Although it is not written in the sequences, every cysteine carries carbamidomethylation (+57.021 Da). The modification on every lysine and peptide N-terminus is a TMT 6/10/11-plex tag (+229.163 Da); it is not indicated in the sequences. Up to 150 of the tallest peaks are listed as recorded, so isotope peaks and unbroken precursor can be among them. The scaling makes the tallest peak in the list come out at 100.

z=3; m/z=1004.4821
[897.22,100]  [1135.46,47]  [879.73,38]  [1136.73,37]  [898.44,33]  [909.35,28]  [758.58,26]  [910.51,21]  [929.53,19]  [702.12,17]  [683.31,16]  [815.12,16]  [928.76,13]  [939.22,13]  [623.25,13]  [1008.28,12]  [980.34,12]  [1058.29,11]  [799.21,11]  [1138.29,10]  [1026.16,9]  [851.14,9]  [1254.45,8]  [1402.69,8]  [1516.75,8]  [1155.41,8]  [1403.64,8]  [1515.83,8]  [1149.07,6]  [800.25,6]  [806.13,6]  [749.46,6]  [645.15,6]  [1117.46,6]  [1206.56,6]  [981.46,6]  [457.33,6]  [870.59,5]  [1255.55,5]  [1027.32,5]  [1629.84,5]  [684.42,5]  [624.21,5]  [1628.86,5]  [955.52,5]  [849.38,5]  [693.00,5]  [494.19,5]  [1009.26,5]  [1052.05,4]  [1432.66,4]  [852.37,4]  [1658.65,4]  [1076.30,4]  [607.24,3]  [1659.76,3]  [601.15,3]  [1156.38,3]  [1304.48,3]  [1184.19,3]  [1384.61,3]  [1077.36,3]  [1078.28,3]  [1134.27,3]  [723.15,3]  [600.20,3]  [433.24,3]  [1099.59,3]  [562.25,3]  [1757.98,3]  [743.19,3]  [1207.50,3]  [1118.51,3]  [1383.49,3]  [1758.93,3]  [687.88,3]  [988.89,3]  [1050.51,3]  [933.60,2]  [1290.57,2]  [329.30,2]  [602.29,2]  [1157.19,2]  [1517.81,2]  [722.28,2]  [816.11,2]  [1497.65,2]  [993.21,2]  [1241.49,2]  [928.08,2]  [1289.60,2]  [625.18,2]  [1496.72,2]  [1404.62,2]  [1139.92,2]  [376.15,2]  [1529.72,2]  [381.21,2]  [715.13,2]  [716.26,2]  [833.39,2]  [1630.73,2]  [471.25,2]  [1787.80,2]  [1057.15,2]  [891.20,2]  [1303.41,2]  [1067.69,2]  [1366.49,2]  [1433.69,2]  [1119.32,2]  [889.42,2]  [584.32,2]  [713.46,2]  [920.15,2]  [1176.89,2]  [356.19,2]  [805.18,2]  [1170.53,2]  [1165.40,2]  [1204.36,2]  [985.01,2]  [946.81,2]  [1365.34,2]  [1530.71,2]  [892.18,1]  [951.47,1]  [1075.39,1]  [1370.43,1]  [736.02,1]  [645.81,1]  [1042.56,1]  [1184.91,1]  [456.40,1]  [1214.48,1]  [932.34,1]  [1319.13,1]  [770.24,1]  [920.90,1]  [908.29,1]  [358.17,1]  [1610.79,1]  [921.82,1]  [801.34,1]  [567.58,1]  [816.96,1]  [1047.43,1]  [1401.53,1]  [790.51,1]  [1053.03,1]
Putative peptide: VQPEPEPEPGLLLEVEEPGT[+79.9663]EEER
Confidence: very strong, 99%
PTMs: phosphorylation on T20
Elemental formula: C125[13C]4H205N29[15N]O50P
Precursor error: -0.6 ppm
Intensity explained: 57%
Bonds covered: 15 of 23
Protein match: Proline-, glutamic acid- and leucine-rich protein 1 (PELP1, Q8IZL8)
Position in protein: 995-1018
Taxon: Homo sapiens
Measured neutral mass: 3010.424 Da
Residues whose order the peaks leave open: V1-Q2, P3-E4, P5-E6, P7-E8, P9-G10, P18-G19, E22-R24
Peaks accounted for:
  433.24 y3
  457.33 b2
  562.25 y4
  645.15 y5-H3PO4
  683.31 b4
  684.42 b4 isotope
  702.12 y6-H3PO4
  743.19 y5
  758.58 b12++
  799.21 y7-H3PO4
  815.12 b13++
  879.73 b14++
  897.22 y7
  909.35 b6
  910.51 b6 isotope
  928.76 b15++
  939.22 y16++
  1008.28 y8-H2O
  1026.16 y8
  1027.32 y8 isotope
  1052.05 y18++
  1058.29 b17++
  1117.46 b8-H2O
  1135.46 b8
  1138.29 y9-NH3
  1155.41 y9
  1254.45 y10
  1255.55 y10 isotope
  1289.60 b10
  1383.49 y11
  1384.61 b11-H2O
  1402.69 b11
  1403.64 b11 isotope
  1515.83 b12
  1516.75 b12 isotope
  1628.86 b13
  1629.84 b13 isotope
  1757.98 b14
  1758.93 b14 isotope

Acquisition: Species: Homo sapiens. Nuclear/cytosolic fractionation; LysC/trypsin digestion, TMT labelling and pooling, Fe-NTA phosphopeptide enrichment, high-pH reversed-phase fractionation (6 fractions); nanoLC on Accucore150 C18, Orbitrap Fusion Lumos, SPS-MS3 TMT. Recorded for this sample: strain: HEK293T; material: cells; extract: phosphopeptide enrichment (Fe-NTA); fraction: 2. Protease used: trypsin. Data were collected with CID fragmentation on Orbitrap Fusion Lumos. Fragments were measured at unit resolution, so match them within 0.5 m/z.